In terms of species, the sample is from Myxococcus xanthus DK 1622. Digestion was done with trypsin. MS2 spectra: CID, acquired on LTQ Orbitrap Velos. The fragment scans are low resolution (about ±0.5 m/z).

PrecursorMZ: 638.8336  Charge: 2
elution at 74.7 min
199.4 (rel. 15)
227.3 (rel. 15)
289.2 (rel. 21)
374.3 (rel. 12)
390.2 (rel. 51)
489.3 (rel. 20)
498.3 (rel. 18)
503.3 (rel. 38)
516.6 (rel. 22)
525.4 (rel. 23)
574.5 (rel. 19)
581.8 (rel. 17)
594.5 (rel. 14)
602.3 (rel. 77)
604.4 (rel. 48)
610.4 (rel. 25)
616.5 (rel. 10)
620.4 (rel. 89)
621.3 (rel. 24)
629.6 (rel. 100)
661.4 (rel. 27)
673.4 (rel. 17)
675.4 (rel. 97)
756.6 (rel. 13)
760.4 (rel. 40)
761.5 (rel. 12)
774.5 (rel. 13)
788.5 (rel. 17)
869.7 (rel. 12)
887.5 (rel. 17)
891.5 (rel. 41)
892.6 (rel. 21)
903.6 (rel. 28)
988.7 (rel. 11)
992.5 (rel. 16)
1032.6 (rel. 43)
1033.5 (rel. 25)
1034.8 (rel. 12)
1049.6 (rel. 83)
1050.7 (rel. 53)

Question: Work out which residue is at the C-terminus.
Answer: Arginine, symbol R.

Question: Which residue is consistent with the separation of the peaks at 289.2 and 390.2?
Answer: The gap is 101.0, which matches threonine (T), residue mass 101.0.

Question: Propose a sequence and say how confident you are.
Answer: MLEDIATLTGGR
Probability: 99%

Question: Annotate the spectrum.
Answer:
ion	m/z
b2-18	227.3
y3	289.2
b3	374.3
y4	390.2
b4	489.3
y5	503.3
b5	602.3
y6	604.4
precursor-18(2+)	629.6
b6	673.4
y7	675.4
b7	774.5
y8	788.5
b8	887.5
y9	903.6
y10	1032.6
y10 iso1	1033.5